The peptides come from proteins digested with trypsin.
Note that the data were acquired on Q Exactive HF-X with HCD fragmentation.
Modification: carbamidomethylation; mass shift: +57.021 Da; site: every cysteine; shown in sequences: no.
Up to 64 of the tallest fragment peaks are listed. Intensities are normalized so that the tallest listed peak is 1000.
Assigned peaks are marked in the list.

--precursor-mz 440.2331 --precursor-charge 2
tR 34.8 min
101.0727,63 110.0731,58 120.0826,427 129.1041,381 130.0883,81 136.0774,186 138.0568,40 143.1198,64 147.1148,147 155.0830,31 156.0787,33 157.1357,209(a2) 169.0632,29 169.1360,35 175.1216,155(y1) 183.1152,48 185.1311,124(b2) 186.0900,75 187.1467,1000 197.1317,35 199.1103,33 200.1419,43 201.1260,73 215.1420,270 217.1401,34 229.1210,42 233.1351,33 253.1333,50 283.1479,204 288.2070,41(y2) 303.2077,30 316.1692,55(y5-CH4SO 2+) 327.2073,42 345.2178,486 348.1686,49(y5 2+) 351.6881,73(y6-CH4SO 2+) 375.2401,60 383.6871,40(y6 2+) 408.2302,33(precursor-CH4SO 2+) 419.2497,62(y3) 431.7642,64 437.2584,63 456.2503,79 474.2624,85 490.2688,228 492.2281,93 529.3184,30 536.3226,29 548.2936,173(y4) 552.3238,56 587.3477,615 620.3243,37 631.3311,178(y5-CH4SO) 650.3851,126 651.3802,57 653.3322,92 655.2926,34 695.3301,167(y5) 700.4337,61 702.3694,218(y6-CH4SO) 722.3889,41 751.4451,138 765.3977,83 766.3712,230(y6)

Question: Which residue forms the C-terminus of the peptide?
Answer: Arginine (R)

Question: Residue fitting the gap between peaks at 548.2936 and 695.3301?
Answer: Gap of 147.0365 observed, consistent with residue mass 147.0354 for methionine (M) with oxidation.

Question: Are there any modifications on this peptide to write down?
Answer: Yes. Mods: oxidation on M3.

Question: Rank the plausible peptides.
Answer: IAM[+15.9949]EMLR (confidence 99%)